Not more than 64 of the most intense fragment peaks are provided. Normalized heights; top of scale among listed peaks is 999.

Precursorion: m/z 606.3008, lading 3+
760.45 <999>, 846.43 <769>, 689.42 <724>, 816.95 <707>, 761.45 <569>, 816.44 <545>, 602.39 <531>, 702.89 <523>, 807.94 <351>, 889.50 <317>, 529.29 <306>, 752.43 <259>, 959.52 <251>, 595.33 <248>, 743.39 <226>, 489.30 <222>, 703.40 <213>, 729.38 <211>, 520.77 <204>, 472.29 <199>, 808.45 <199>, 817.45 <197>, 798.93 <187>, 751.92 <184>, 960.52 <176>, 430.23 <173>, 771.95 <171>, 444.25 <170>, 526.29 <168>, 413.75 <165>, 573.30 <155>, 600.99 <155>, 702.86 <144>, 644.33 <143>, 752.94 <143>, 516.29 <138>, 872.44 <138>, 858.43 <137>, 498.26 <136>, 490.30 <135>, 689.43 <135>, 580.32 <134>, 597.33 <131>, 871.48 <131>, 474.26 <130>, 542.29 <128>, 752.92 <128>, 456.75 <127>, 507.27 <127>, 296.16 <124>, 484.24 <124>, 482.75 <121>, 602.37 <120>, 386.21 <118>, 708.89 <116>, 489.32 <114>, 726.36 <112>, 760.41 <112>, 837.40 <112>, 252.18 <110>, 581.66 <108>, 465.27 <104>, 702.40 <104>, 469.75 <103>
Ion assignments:
| m/z | ion |
|---|---|
| 489.30 | y4 |
| 602.39 | y5 +I |
| 689.42 | y6 +S |
| 760.45 | y7 +A |
| 889.50 | y8 +E |
| 702.40 | y12^2+ |
| 751.92 | y13^2+ +V |
| 816.44 | y14^2+ +E |
| 729.38 | b6 |
| 529.29 | b9^2+ +QAE |
| 386.21 | a4 |
| 761.45 | y7 isotope |
Sequences that fit:
* GQEVK(+58.01)EQAEASIDNLK (65%)
* none of these (35%)
Neutral mass: 1815.881 Da

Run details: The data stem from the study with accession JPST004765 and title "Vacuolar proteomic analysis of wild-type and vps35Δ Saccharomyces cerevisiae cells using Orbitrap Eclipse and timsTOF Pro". Origin (species): Saccharomyces cerevisiae. The sample: strain: BY4741; material: isolated vacuoles; genotype: vps35 deletion; time: stationary phase. The protein sample was treated with trypsin for digestion. Fragment masses are of low resolution, good to about 0.5 m/z.